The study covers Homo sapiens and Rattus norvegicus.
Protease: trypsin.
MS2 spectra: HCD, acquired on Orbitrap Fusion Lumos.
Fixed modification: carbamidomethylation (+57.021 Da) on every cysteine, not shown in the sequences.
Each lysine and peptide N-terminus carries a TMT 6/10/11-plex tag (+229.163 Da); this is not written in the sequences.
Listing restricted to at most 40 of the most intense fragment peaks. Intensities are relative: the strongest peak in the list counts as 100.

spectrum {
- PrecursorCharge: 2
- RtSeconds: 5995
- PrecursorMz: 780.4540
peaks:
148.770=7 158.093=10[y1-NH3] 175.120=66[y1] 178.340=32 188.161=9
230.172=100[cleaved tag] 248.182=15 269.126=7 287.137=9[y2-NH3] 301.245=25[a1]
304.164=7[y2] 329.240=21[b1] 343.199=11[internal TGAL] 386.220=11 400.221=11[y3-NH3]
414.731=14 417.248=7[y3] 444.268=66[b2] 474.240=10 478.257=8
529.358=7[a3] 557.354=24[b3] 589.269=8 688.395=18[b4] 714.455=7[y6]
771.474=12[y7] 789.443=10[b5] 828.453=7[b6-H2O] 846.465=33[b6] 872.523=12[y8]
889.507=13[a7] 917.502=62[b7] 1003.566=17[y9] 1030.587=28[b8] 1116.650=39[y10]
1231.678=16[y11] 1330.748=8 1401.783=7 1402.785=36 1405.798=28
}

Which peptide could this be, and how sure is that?
VDLMTGALILER
Match probability: 0.99

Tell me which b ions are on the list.
b1, b2, b3, b4, b5, b6, b7 and b8.

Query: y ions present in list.
y1, y2, y3, y6, y7, y8, y9, y10 and y11.